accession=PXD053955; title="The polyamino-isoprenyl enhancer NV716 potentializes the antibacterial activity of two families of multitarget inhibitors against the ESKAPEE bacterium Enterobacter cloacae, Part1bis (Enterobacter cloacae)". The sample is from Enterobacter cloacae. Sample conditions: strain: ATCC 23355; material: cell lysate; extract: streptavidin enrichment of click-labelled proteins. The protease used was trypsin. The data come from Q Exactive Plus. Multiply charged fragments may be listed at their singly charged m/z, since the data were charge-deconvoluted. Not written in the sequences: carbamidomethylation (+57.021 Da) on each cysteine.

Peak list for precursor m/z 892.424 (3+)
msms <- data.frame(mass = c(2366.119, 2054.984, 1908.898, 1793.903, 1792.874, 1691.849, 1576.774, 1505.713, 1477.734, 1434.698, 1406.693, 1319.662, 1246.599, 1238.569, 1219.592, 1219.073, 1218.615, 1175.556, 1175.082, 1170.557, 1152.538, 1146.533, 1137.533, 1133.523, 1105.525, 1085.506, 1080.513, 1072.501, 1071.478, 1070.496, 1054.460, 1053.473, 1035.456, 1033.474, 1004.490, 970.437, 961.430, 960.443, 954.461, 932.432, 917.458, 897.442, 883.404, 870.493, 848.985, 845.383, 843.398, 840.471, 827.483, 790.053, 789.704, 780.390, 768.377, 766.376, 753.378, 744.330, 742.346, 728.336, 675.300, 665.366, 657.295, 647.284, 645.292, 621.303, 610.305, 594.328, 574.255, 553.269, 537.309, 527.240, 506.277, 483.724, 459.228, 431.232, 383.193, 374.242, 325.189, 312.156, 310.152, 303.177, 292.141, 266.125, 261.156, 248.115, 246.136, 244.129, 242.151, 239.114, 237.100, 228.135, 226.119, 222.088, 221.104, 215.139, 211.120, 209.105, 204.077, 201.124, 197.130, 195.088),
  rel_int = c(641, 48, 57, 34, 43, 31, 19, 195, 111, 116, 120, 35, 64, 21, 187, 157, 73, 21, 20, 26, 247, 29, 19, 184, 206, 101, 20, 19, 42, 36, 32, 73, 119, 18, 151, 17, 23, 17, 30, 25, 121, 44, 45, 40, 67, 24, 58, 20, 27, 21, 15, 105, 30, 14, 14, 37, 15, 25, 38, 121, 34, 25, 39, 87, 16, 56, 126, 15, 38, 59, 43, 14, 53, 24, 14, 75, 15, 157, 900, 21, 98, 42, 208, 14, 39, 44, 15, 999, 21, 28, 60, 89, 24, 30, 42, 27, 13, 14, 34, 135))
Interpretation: THAPVDFDTSVAS[Formyl]TITSHDAGYINK (prob. 80%); THAPVDFDTSVAST[Formyl]ITSHDAGYINK (prob. 5%)
Too few site-determining ions to place the modification firmly.
Ion assignments (first sequence): y2+ 261.16; y3+ 374.24; y4+ 537.31; y5+ 594.33; y6+ 665.37; y7+ 780.39; y8+ 917.46; y8++ 459.23; y9+ 1004.49; y10+ 1105.53; y10++ 553.27; y11+ 1218.62; y12+ 1319.66; y13+ 1434.70; y14+ 1505.71; y14++ 753.38; y16+ 1691.85; y17+ 1792.87; y18++ 954.46; y19+ 2054.98; y20++ 1085.51; y22+ 2366.12; y23++ 1219.07; b2+ 239.11; b3+ 310.15; b5+ 506.28; b6+ 621.30; b7+ 768.38; b8+ 883.40; b10+ 1071.48; b11+ 1170.56; y2-NH3+ 244.13; b2-H2O+ 221.10; b3-H2O+ 292.14; b9-H2O++ 483.72; b10-H2O+ 1053.47; b10-H2O++ 527.24; b11-H2O+ 1152.54; a2+ 211.12; int. PV 197.13; int. HA 209.11; int. TI 215.14; int. IN 228.14; int. PVD 312.16; int. APVD 383.19; int. PVDFD 574.26; int. PVDFDT 675.30